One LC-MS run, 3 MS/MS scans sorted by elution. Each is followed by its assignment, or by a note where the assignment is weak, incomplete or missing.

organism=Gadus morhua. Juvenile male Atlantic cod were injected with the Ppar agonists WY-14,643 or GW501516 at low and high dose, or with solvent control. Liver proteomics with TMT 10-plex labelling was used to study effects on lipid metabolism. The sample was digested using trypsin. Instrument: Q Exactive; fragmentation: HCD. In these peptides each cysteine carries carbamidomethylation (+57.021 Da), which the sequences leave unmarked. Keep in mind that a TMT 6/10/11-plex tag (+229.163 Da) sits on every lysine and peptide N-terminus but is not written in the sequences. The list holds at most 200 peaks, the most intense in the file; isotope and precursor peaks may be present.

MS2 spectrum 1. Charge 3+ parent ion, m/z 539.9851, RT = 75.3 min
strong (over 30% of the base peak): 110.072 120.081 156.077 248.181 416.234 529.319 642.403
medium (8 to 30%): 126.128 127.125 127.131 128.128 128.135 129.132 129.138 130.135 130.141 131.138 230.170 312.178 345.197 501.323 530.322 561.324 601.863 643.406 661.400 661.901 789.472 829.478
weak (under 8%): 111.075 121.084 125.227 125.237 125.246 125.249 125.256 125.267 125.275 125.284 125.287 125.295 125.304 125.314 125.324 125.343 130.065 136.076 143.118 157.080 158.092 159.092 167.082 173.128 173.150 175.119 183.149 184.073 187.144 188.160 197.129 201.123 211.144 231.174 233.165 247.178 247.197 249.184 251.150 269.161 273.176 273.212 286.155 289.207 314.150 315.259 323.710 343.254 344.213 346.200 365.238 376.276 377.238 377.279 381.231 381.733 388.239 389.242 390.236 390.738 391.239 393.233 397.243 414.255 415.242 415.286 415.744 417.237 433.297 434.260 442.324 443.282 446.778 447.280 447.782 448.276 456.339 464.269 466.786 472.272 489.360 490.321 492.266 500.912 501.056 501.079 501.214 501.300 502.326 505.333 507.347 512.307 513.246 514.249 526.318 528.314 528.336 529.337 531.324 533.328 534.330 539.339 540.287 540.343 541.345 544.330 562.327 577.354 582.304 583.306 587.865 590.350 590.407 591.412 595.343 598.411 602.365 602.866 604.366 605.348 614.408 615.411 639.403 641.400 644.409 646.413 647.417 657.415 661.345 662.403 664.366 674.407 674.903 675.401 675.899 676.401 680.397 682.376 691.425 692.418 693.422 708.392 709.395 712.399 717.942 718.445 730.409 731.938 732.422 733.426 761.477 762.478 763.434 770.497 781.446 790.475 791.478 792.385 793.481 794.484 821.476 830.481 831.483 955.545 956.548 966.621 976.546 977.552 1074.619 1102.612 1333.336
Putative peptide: unassigned

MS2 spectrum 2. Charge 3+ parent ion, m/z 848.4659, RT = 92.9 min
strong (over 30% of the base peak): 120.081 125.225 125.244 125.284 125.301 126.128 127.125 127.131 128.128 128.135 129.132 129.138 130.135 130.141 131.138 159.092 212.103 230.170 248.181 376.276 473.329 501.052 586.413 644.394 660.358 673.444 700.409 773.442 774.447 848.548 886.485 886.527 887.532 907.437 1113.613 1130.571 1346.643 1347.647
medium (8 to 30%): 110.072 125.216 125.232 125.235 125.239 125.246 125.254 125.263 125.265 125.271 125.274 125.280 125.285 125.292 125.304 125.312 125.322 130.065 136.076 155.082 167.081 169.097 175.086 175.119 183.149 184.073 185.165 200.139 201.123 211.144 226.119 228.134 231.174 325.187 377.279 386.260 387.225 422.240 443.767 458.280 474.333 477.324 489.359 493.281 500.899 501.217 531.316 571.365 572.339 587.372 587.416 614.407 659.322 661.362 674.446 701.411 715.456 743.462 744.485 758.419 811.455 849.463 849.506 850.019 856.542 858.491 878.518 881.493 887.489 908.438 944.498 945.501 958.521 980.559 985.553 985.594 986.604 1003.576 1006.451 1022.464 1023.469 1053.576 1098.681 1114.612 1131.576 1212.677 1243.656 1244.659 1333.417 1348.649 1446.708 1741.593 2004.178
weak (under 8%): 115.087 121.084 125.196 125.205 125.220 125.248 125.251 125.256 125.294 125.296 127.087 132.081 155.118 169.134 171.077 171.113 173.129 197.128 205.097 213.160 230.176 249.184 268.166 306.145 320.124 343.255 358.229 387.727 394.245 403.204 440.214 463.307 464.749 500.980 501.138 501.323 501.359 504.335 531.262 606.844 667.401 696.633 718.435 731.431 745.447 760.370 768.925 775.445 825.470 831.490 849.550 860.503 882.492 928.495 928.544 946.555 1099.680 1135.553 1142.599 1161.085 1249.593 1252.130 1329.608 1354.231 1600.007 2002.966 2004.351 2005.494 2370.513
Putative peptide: GIMEILVLVPNIDFTQQNNR (prob. 0.99)
Elemental formula: C110[13C]4H188N29[15N]O33S
Protein: RING-type E3 ubiquitin transferase (mib2, A0A8C5CHV9)
Order not shown by the fragments: G1-M3
Matched peaks:
ion	m/z
imm. F	120.081
imm. F isotope	121.084
reporter ion	126.128
reporter ion	127.125
reporter ion	127.131
reporter ion	128.128
reporter ion	128.135
reporter ion	129.132
reporter ion	129.138
reporter ion	130.135
reporter ion	130.141
reporter ion	131.138
y1	175.119
whole tag	230.170
whole tag isotope	231.174
PNI internal	325.187
y3	403.204
PNID internal	440.214
y4	531.262
b3	531.316
y5	659.322
b4	660.358
b4 isotope	661.362
a5	745.447
y6	760.370
b5	773.442
b5 isotope	774.447
b5 2nd isotope	775.445
b6	886.527
b6 isotope	887.532
y7	907.437
y7 isotope	908.438
b7	985.594
b7 isotope	986.604
y8	1022.464
y8 isotope	1023.469
b8	1098.681
b8 isotope	1099.680
y9	1135.553
y10	1249.593
y11-NH3	1329.608
y11	1346.643
y11 isotope	1347.647
y11 2nd isotope	1348.649

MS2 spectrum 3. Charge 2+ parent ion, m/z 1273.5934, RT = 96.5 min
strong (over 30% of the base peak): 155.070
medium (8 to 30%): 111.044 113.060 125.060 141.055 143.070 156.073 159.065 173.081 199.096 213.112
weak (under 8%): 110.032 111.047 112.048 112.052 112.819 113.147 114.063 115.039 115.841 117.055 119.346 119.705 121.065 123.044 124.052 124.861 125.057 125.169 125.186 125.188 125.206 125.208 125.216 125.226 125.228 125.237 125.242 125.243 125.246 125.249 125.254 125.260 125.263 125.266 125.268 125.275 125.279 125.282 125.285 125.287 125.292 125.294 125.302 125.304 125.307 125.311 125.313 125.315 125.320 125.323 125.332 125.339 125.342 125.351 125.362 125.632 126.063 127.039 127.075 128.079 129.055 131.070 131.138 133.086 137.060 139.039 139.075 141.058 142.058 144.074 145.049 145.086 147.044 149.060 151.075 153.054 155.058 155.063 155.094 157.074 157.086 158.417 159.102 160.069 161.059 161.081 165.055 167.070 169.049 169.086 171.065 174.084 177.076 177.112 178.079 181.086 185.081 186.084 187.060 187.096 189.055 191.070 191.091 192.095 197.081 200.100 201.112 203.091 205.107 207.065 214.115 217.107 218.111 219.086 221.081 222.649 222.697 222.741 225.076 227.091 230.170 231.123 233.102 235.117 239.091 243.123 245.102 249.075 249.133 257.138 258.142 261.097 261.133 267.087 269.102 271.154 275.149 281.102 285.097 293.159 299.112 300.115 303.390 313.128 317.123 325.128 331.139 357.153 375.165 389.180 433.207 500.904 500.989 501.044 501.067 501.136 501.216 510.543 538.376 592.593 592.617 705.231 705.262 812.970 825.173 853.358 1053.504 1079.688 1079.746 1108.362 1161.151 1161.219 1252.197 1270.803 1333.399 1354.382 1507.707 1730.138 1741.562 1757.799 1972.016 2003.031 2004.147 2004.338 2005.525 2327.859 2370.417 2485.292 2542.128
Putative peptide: unassigned